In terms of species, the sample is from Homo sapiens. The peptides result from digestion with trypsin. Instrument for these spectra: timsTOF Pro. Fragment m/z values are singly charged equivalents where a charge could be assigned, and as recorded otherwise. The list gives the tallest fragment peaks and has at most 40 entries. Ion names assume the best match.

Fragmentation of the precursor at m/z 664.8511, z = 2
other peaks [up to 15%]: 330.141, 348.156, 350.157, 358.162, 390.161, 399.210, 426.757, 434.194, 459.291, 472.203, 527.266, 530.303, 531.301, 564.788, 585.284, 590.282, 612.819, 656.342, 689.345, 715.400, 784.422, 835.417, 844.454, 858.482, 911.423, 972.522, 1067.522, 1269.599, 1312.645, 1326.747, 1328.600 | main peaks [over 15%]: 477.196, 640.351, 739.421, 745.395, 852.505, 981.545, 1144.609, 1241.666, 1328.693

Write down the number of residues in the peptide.
Length: 11 residues.

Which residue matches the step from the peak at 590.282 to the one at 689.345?
Subtraction gives 99.063, which matches the residue mass of valine (V) (99.068).

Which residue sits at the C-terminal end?
R, that is, arginine.

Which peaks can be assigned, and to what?
| m/z | ion |
|---|---|
| 330.14 | b3-H2O+ |
| 348.16 | b3+ |
| 399.21 | y3+ |
| 426.76 | y7++ |
| 477.20 | b4+ |
| 527.27 | y4+ |
| 590.28 | b5+ |
| 612.82 | y10-NH3++ |
| 640.35 | y5+ |
| 656.34 | precursor-NH3++ |
| 689.35 | b6+ |
| 715.40 | int PYQ[+0.9840]LVL |
| 739.42 | y6+ |
| 784.42 | b7-H2O+ |
| 852.51 | y7+ |
| 981.55 | y8+ |
| 1144.61 | y9+ |
| 1241.67 | y10+ |
| 1328.69 | precursor+ |

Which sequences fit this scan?
SPYQ[+0.9840]LVLQHSR
Match probability: 0.99

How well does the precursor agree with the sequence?
The calculated value is m/z 664.8515, and the resulting error is -0.6 ppm.

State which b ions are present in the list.
b3, b4, b5 and b6.

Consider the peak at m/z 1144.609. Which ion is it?
The peak at m/z 1144.609 belongs to y9+, i.e. the last 9 residues (YQLVLQHSR), charge 1+.